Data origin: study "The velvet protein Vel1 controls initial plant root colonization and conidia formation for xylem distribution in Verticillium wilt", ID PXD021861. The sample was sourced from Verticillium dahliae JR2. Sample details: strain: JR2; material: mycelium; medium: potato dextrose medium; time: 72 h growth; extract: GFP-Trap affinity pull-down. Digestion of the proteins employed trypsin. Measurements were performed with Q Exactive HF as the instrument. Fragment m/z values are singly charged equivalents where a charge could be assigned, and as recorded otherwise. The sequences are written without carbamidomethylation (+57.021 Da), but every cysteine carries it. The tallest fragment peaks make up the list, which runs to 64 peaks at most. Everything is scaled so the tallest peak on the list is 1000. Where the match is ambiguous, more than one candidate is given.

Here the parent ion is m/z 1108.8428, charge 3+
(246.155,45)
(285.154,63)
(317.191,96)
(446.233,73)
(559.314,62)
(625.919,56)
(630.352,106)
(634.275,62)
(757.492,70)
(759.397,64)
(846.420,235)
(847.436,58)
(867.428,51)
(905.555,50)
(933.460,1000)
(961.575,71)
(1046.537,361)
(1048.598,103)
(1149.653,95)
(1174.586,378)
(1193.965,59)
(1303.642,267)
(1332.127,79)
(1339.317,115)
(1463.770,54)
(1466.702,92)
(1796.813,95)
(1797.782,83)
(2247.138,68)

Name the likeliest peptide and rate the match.
ANVDDFPLCIHM(+15.99)VSNEYEQLSSEALEAAR
Est. probability: 0.99

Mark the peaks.
y2+ at 246.155, y3+ at 317.191, y4+ at 446.233, y5+ at 559.314, y6+ at 630.352, y7+ at 759.397, y8+ at 846.420, y9+ at 933.460, y10+ at 1046.537, y11+ at 1174.586, y12+ at 1303.642, y13+ at 1466.702, y16+ at 1796.813, y23++ at 1332.127, b3+ at 285.154

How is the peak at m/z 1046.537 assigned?
The signal at m/z 1046.537 is annotated y10+: the last 10 residues (LSSEALEAAR), charge 1+.

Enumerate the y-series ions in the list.
y2, y3, y4, y5, y6, y7, y8, y9, y10, y11, y12, y13, y16 and y23.

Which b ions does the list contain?
b3.

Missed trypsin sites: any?
The peptide contains none.